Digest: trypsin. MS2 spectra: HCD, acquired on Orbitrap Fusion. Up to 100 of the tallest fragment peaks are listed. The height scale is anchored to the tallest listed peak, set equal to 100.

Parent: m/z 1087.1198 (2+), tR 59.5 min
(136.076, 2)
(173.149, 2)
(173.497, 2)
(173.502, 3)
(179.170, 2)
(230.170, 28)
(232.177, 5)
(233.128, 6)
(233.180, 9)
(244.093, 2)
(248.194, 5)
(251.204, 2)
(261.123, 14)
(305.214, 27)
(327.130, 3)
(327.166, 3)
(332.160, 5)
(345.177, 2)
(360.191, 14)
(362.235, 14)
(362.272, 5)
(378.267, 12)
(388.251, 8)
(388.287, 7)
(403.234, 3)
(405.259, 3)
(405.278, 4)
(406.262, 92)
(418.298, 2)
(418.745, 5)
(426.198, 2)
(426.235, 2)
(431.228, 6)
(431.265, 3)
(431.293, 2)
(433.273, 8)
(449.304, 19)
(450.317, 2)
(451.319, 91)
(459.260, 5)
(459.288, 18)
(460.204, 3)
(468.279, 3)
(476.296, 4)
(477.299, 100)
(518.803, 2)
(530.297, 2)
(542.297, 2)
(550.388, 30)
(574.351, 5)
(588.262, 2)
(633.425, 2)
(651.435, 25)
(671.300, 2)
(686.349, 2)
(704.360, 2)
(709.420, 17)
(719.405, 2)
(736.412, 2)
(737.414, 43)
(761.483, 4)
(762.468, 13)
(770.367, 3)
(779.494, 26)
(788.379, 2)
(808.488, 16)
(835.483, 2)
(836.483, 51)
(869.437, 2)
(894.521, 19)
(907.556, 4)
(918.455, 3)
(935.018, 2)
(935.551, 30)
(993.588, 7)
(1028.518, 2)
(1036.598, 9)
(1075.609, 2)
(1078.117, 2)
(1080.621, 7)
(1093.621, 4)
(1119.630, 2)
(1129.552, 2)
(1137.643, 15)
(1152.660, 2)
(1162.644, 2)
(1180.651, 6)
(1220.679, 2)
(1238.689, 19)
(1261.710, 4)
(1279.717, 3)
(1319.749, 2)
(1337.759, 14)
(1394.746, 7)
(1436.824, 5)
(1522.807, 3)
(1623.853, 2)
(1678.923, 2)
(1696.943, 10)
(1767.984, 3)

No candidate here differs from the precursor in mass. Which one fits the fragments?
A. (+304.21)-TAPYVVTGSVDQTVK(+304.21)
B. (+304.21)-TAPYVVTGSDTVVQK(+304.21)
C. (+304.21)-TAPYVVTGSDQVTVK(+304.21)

A, i.e. (+304.21)-TAPYVVTGSVDQTVK(+304.21).

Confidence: 99%
Fragment matches: 477.299 [b2], 406.262 [b1], 451.319 [y1], 836.483 [b5], 737.414 [b4], 550.388 [y2], 935.551 [b6], 305.214 [whole tag], 779.494 [y4], 651.435 [y3], 449.304 [a2], 894.521 [y5], 1238.689 [y9], 459.288 [b2-H2O], 709.420 [a4], 808.488 [a5], 1137.643 [y8], 360.191 [int PYV], 261.123 [int PY], 1337.759 [y10], 762.468 [y4-NH3], 378.267 [a1], 1696.943 [y13], 1036.598 [b7], 1080.621 [y7], 1394.746 [b11], 993.588 [y6], 1180.651 [b9], 431.228 [int APYV], 233.128 [int PY-CO], 459.260 [int PYVV], 332.160 [int APY], 1436.824 [y11], 574.351 [b3], 1093.621 [b8], 761.483 [y4-H2O], 1261.710 [b10-H2O], 907.556 [a6], 1279.717 [b10], 1522.807 [b12], 1767.984 [y14], 1078.117 [parent-H2O(2+)], 633.425 [y3-H2O], 1162.644 [b9-H2O], 345.177 [int VTGS], 1075.609 [b8-H2O], 244.093 [int DQ], 136.076 [Y immonium], 1623.853 [b13], 1319.749 [y10-H2O], 1220.679 [y9-H2O], 1152.660 [a9], 1119.630 [y8-H2O], 719.405 [b4-H2O], 1678.923 [y13-H2O]